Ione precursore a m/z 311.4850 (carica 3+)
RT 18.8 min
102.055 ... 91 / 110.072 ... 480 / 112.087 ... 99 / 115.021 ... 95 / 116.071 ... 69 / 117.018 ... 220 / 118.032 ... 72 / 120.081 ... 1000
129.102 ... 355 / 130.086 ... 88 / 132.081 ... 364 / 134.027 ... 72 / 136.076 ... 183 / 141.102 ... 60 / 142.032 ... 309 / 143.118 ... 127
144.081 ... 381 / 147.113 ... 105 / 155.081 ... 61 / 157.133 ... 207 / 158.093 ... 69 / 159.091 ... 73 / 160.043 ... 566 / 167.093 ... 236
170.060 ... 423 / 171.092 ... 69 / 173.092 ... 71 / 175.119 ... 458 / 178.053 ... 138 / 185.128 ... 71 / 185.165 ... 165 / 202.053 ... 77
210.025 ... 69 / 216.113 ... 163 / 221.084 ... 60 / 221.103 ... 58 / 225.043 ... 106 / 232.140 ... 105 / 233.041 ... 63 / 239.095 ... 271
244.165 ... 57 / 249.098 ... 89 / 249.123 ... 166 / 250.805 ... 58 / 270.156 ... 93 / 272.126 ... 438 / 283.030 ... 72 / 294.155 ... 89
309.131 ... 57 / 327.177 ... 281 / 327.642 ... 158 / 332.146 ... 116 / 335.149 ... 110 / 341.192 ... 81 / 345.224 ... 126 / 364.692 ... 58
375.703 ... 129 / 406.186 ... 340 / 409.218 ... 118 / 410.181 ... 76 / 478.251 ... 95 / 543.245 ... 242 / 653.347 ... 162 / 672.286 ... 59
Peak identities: y1 +R 175.119, y2 +C[+57.0215] 335.149, y3 +A 406.186, y4 +H 543.245, y4++ 272.126, y5 +E 672.286, y6++ +F 410.181, y1-NH3 158.093, y5-H2O++ 327.642, E immonium 102.055, H immonium 110.072, R-NH3 immonium 112.087, F immonium 120.081
Possible peptides:
1) IFEHAC[+57.0215]R, probability 0.99
Modified residues: carbamidomethylation on C6
Formula: C40H61N13O11S
Calculated mass: 931.4334 Da
Precursor mass error: -0.3 ppm
Backbone bonds with an ion: 6 of 6
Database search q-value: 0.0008
Neutral mass: 931.433 Da

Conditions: Sample organism: Macrostomum lignano. Sample details: strain: DV1; material: adhesive footprints. Peptides were generated by digestion with trypsin. Precursors were fragmented using HCD; instrument: Q Exactive.